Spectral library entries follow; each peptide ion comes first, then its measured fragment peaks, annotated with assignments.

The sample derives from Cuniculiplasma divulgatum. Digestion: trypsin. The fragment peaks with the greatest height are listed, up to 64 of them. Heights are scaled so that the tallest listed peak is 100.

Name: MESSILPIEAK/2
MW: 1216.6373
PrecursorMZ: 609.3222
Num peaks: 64
84.077 6
147.063 4
188.072 4
193.095 6
218.148 2 y_2
233.092 12 a_2
233.162 5
234.140 4
240.132 5
261.088 11 b_2
329.177 3 y_3-H2O
340.184 5 internal PIE
345.214 5
347.187 2 y_3
347.227 2
348.121 2 b_3
358.159 2
417.142 3 b_4-H2O
430.088 3
435.151 2 b_4
447.259 2
465.251 2
471.219 2
479.248 2
548.246 3 b_5
557.331 32 y_5
589.946 7
599.987 2
601.315 3
604.838 2
615.267 2
616.828 9
617.313 3
625.287 3
628.301 5
630.297 3
641.322 2
644.734 2
670.414 10 y_6
673.788 2
679.348 9
680.019 2
682.975 2
728.281 3
744.400 13
748.690 2
749.016 4
753.347 2
781.941 2
783.496 3 y_7
787.463 4
788.456 2
823.937 5
858.415 8
870.538 7 y_8
957.569 34 y_9
971.489 3
989.469 2
1086.621 3 y_10
1100.525 2
1109.616 2
1121.571 4
1127.618 2
1217.643 100 precursor
Confidence: 0.99

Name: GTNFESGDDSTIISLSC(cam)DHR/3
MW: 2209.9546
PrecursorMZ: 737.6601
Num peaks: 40
170.088 1
234.122 1
255.106 2
273.117 1 b_3
312.179 3 y_2
383.692 2
392.189 2
420.186 1 b_4
549.231 1 b_5
642.792 6
658.262 2
661.332 2
669.327 4
674.268 4 y_5
700.839 1
731.659 5 precursor-H2O^3
731.988 10 precursor-NH3^3
766.380 2
787.355 1 y_6
798.346 1
874.384 8 y_7
879.466 5
897.897 2
987.472 8 y_8
1100.556 1 y_9
1270.685 2
1415.665 4
1442.761 5
1543.812 19
1575.710 5 y_14
1647.756 2
1656.896 10
1662.745 21 y_15
1718.803 2
1773.781 1 y_16-H2O
1791.788 20 y_16
1916.896 13
1938.858 9 y_17
2127.039 2
2210.960 100 precursor
Confidence: 0.99